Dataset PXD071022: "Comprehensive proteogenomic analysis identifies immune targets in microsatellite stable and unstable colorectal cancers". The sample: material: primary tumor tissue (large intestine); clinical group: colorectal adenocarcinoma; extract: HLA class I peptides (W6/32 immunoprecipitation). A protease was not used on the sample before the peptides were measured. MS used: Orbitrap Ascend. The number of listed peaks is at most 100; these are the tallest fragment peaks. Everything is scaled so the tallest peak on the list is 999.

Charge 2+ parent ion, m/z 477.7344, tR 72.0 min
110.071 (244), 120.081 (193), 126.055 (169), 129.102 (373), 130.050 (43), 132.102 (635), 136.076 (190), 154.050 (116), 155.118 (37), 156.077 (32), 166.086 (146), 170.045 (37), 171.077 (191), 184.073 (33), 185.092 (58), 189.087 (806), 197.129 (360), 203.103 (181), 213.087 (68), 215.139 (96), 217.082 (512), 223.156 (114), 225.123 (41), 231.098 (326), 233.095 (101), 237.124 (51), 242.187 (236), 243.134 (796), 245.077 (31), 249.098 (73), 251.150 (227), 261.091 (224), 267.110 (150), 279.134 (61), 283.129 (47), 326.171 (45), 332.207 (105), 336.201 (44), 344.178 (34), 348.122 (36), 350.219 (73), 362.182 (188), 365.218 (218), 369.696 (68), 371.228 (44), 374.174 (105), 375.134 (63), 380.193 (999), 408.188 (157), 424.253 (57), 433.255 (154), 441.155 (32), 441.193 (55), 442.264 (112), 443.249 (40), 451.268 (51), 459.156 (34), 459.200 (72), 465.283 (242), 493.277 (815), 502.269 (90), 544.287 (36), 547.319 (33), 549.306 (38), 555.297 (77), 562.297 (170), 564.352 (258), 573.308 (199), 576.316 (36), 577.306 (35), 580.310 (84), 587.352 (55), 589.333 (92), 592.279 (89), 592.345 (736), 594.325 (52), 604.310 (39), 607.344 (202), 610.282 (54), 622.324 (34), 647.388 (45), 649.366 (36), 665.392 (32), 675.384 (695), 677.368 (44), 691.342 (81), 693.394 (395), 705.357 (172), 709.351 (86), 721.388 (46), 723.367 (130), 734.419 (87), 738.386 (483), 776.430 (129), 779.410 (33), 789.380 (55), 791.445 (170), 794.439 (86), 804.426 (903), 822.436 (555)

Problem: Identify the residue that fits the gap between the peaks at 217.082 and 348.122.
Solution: For a gap of 131.040, the match is methionine (M), with residue mass 131.040.

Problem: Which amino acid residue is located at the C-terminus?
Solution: The residue is phenylalanine (F).

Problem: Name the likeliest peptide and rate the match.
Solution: SEMELKAF
Confidence: firm

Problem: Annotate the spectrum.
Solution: immonium F = 120.081 | y1 = 166.086 | a2 = 189.087 | b2 = 217.082 | y2 = 237.124 | b3 = 348.122 | y3 = 365.218 | y6^2+ = 369.696 | b4-H2O = 459.156 | y5-H2O = 589.333 | y5 = 607.344 | y6 = 738.386 | b7 = 789.380

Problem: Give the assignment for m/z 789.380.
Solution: mz=789.380; ion=b7; description=the first 7 residues (SEMELKA), charge 1+